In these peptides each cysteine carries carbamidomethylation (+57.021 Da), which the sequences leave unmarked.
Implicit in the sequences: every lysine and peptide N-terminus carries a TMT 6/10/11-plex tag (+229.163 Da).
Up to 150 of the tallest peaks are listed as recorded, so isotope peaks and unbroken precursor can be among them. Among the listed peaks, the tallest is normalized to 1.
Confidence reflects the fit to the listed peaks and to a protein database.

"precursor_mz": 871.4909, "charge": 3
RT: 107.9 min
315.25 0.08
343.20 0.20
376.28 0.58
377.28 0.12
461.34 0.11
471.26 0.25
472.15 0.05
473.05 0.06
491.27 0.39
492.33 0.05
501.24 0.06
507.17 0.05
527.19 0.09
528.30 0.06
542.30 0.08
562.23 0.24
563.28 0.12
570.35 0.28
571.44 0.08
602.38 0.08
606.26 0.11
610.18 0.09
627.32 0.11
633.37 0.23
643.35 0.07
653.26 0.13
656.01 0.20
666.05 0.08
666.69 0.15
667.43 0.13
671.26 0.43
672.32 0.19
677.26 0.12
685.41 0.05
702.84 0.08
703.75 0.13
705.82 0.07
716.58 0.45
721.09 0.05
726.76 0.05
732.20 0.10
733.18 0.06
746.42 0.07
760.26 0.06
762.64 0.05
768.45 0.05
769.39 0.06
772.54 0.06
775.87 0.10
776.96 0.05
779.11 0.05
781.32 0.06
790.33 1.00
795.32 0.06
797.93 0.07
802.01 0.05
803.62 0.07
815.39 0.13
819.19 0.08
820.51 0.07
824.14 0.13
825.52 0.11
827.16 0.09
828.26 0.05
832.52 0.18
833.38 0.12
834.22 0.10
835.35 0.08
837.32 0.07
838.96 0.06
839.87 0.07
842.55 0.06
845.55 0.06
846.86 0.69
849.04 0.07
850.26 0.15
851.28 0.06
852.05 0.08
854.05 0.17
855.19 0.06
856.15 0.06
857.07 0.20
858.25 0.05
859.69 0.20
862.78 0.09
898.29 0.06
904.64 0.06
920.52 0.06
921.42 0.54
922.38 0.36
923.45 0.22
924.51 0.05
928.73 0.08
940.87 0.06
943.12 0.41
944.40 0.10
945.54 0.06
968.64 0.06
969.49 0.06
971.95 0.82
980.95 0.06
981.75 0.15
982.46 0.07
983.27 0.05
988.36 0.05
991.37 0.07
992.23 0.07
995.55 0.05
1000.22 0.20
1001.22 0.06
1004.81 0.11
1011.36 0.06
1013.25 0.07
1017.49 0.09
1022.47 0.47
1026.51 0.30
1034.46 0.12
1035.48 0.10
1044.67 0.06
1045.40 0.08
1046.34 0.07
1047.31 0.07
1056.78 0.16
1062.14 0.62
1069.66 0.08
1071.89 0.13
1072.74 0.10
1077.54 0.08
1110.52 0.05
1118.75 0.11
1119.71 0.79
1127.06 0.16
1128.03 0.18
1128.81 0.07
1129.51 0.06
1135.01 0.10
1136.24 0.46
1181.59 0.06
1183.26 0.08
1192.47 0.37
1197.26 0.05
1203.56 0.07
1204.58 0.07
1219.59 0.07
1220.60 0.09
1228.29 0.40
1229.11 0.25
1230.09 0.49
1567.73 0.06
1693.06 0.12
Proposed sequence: none found
Neutral mass: 2611.451 Da

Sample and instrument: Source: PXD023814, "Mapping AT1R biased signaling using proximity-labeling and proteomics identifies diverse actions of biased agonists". The biological source of the sample is Homo sapiens. Sample conditions: material: cells (streptavidin-enriched proximity-labeled proteins); genotype: doxycycline-inducible AT1R-APEX overexpression; extract: biotin-streptavidin enrichment; method: TMT multiplexed labeling, Orbitrap. Protease for the digest: trypsin. Peptides were fragmented with CID. Low-resolution MS/MS; allow 0.5 m/z on fragment masses.